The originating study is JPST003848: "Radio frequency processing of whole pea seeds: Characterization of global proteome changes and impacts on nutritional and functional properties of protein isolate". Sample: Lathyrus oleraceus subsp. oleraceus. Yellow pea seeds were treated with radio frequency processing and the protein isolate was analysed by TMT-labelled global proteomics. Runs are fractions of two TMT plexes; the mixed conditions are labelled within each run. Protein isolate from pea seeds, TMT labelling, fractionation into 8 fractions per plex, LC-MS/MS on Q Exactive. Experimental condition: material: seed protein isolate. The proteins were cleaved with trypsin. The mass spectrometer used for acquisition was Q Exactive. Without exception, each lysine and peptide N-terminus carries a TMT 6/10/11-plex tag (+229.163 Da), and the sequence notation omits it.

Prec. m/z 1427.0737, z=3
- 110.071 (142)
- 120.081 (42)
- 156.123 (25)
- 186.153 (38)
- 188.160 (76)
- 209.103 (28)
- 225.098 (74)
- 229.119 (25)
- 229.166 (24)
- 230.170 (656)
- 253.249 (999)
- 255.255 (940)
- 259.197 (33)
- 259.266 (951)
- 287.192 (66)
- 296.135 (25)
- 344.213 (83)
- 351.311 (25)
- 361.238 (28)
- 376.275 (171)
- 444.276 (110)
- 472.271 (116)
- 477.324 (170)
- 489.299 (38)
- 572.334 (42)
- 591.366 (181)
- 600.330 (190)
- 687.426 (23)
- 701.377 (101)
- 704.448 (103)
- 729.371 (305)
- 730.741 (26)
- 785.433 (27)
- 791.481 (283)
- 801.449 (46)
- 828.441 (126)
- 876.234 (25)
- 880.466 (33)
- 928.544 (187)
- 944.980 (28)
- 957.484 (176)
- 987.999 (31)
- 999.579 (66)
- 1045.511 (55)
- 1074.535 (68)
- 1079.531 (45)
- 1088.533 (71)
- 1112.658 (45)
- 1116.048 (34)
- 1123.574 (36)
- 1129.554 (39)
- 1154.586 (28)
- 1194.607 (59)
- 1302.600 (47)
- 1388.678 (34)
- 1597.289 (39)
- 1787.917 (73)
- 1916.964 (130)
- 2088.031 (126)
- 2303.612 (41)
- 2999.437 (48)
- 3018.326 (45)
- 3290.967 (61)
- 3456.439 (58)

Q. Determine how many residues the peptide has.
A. 33 residues.

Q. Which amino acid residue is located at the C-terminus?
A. Lysine (K)

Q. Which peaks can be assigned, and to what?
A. 376.275 y1 +K, 477.324 y2 +T, 591.366 y3 +N, 704.448 y4 +L, 791.481 y5 +S, 928.544 y6 +H, 999.579 y7 +A, 1112.658 y8 +L, 801.449 y12++, 287.192 b1 +G, 344.213 b2 +G, 472.271 b3 +Q, 600.330 b4 +Q, 729.371 b5 +E, 828.441 b6 +V, 957.484 b7 +E, 1302.600 b10 +SEE, 1787.917 b12 +QK, 1916.964 b13 +E, 2088.031 b15 +GN, 687.426 y4-NH3, 259.197 a1, 444.276 a3, 572.334 a4, 701.377 a5, 296.135 internal AHS, 110.071 immonium H, 120.081 immonium F, 230.170 cleaved tag

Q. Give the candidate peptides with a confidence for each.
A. GGQQEVESEEQKEGNSVLSGFNVEFLAHSLNTK
Match confidence: firm, 99%
Next best: none

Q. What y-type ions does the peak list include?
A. y1, y2, y3, y4, y5, y6, y7, y8 and y12.

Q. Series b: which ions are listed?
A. b1, b2, b3, b4, b5, b6, b7, b10, b12, b13 and b15.

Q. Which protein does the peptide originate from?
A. Cupin type-1 domain-containing protein (KIW84_061704, A0A9D4W4Y0, Pisum sativum), residues 220 to 252.